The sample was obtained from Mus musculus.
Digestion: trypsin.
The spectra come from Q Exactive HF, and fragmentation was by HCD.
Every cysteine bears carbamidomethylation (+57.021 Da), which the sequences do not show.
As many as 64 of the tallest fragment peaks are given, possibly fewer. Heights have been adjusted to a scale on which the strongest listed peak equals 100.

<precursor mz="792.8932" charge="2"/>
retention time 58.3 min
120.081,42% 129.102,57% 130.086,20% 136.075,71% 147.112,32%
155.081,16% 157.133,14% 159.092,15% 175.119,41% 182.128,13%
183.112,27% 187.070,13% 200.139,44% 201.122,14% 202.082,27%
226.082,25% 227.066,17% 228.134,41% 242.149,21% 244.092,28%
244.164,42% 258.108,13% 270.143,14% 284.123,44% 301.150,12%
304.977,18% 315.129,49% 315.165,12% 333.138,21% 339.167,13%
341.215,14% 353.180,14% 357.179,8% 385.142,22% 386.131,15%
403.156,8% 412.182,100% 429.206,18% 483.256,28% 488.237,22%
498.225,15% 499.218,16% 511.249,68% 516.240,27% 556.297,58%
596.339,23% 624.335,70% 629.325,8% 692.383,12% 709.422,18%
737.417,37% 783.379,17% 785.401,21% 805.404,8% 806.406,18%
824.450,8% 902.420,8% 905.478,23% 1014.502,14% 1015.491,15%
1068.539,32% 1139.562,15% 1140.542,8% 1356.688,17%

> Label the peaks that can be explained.
333.138 (y3) | 155.081 (b2) | 284.123 (b3) | 412.182 (b4) | 511.249 (b5) | 624.335 (b6) | 737.417 (b7) | 824.450 (b8) | 1139.562 (b11) | 187.070 (y2-H2O) | 315.129 (y3-H2O) | 483.256 (a5) | 596.339 (a6) | 709.422 (a7) | 315.165 (internal-LSN) | 339.167 (internal-EQV-H2O) | 341.215 (internal-QVL) | 357.179 (internal-EQV) | 403.156 (internal-SNSN) | 429.206 (internal-NSNL)

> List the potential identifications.
PGEQVLLSNSNLQDA
Chance of being right: 99%

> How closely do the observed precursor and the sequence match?
m/z calculated: 792.8968. Resulting error: -4.6 ppm.

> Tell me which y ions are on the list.
y3.

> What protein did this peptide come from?
Anamorsin (Ciapin1, Q8WTY4), residues 295 to 309.